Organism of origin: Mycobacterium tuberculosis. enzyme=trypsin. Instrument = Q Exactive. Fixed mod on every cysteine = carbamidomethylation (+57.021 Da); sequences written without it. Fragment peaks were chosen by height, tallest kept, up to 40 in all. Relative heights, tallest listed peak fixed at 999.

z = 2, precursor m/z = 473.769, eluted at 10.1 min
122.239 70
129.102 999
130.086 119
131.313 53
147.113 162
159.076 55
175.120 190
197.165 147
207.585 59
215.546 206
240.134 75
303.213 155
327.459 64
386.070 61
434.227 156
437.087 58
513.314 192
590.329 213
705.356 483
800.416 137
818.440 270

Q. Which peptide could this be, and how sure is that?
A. KIDTGEKR
Certainty: confident

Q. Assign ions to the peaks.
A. 175.120: y_1; 303.213: y_2; 590.329: y_5; 705.356: y_6; 818.440: y_7

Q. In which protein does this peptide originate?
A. PhoP family transcriptional regulator (phoP, A0A655JDP8), residues 224 to 231 (shared; other genes: 2).

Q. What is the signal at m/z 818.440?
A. m/z 818.440 is assigned as y_7, that is, the last 7 residues (IDTGEKR), charge 1+.

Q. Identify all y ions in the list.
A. y1, y2, y5, y6 and y7.

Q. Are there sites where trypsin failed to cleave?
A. Yes; the enzyme missed 2, after K1 and K7.